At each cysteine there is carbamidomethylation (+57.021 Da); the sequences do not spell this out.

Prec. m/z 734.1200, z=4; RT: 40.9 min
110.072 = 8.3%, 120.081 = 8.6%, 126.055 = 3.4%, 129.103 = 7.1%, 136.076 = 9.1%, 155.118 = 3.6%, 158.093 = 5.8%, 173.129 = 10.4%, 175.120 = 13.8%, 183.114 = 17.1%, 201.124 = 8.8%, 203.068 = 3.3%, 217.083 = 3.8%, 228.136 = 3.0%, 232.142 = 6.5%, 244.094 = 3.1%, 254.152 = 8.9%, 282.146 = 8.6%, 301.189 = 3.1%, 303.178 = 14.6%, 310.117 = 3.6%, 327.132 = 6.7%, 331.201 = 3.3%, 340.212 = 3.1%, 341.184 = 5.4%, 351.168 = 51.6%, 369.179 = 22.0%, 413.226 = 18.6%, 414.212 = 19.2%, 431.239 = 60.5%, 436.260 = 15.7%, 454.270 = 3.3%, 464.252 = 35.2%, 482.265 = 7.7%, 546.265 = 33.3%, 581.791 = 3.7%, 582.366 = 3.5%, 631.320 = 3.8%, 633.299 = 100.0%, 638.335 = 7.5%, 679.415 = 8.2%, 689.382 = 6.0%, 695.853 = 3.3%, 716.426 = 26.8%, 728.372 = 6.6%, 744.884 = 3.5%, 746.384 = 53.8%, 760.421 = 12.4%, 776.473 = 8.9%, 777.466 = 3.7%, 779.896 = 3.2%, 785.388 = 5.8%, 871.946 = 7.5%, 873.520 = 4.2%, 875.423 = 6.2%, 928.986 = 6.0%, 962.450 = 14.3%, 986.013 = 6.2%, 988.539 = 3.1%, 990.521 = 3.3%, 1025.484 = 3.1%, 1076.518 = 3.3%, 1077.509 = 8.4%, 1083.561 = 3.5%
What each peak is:
y1: 175.120
y2: 232.142
y3: 303.178
y4: 431.239
y5: 546.265
y6: 633.299
y7: 746.384
y8: 875.423
y4-H2O: 413.226
y4-NH3: 414.212
y7-H2O: 728.372
b3-NH3: 282.146
b4-NH3: 369.179
b5-NH3: 482.265
a2: 158.093
int. LS-CO: 173.129
int. LS-H2O: 183.114
int. LS: 201.124
int. SD: 203.068
int. SE: 217.083
int. LN: 228.136
int. DQ: 244.094
H immonium: 110.072
Candidates: {"QGLSLVNGHVGHSHHLALNSELSDQAGR": "probable"}
Precursor error: -4.9 ppm
Explained intensity: 57%
Backbone bonds with an ion: 8 of 27
Source protein: Zinc transporter ZIP12 (SLC39A12, Q504Y0)
Residues: 475-502

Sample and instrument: Species sampled: Homo sapiens. Protein digestion was performed with trypsin. These are HCD spectra.